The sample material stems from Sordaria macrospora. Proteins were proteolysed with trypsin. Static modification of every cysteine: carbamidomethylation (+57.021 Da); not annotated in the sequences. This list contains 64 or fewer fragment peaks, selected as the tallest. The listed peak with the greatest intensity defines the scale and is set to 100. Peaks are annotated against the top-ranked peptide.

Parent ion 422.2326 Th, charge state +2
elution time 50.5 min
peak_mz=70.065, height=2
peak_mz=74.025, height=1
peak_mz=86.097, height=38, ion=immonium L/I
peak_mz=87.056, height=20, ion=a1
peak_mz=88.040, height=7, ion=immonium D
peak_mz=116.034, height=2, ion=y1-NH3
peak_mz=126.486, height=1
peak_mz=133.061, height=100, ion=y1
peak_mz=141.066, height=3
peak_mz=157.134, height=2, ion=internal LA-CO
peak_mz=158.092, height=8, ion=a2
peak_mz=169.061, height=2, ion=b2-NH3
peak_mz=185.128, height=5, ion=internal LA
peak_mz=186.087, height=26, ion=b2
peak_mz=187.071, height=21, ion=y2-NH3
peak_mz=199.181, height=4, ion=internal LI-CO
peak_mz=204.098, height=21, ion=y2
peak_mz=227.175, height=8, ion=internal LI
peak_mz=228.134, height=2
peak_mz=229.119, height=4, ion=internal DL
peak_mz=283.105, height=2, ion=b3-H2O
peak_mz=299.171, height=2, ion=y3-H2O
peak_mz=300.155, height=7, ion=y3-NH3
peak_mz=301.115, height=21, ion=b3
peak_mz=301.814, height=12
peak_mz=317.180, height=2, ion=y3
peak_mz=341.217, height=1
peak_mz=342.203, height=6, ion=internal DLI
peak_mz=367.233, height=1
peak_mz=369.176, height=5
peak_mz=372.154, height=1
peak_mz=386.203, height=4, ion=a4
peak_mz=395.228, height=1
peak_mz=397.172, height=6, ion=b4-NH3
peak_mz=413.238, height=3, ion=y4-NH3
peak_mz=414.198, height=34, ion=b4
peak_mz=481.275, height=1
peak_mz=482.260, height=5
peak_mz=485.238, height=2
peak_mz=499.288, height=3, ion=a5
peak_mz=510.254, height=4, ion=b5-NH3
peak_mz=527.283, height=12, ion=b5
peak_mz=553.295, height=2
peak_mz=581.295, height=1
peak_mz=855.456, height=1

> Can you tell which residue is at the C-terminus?
Asparagine, symbol N.

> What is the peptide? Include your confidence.
NADLILAN, near certain, 99%

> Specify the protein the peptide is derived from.
Curved DNA-binding protein (SMACR_01860, A0A8S8ZYR5), residues 145 to 152.

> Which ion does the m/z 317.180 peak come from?
m/z 317.180 is identified as y3, representing the last 3 residues (LAN), charge 1+.